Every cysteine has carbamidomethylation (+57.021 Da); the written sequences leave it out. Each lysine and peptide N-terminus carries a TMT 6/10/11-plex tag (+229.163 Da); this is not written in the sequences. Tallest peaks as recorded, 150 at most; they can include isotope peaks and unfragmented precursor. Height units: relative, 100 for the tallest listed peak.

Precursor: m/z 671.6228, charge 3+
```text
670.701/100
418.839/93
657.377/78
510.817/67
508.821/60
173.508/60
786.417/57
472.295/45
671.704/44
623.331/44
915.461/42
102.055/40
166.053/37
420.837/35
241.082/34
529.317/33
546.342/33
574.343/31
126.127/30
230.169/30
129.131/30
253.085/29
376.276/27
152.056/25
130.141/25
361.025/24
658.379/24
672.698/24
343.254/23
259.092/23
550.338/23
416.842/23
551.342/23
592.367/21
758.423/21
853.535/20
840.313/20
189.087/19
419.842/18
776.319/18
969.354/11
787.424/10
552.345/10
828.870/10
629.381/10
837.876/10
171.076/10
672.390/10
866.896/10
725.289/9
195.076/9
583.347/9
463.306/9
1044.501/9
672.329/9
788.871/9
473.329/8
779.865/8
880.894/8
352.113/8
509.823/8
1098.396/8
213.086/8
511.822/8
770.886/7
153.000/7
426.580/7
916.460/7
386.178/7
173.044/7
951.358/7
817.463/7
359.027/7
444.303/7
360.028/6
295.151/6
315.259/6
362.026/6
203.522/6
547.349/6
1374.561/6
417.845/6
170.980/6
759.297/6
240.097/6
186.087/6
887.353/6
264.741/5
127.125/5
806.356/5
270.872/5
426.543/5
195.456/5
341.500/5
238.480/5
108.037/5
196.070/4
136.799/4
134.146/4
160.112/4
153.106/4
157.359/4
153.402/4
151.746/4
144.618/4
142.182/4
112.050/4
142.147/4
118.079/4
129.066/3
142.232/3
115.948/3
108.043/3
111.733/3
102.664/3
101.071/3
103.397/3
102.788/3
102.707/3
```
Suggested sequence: LEGQEEEEDNRDSSM(+15.99)
P(correct): 99%
Theoretical neutral mass: 2011.8479 Da
Precursor error: -0.7 ppm
Backbone bonds with an ion: 12 of 14
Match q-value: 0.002
Protein match: Chromogranin-A (CHGA, P10645)
Organism: Homo sapiens
Observed mass: 2011.847 Da
Cleavage: one end was not made by the enzyme
Fragment assignments: 657.377 is b4; 786.417 is b5; 472.295 is b2; 915.461 is b6; 102.055 is imm. E; 166.053 is y1; 529.317 is b3; 126.127 is reporter; 230.169 is whole tag; 129.131 is reporter; 253.085 is y2; 130.141 is reporter; 658.379 is b4 iso1; 343.254 is b1; 758.423 is a5; 840.313 is y7; 189.087 is y2-CH4SO; 776.319 is y7-CH4SO; 969.354 is y8; 787.424 is b5 iso1; 828.870 is b12-NH3^2+; 629.381 is a4; 725.289 is y6; 1044.501 is b7; 779.865 is b11^2+; 880.894 is b13^2+; 1098.396 is y9; 916.460 is b6 iso1; 386.178 is int. DNR; 444.303 is a2; 315.259 is a1; 127.125 is reporter; 101.071 is imm. Q

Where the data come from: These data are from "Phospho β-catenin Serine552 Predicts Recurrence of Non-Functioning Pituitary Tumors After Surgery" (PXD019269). The sample derives from Homo sapiens. Sample details: material: pituitary tumour tissue; clinical group: non-functioning pituitary tumour; extract: TiO2 phosphopeptide enrichment; tmt channels: non-invasive/non-recurrent (126), invasive (127, 129), recurrent (130); fraction: bRPLC fraction 1. Digestion enzyme: trypsin. Note that the data were acquired on LTQ Orbitrap with HCD fragmentation.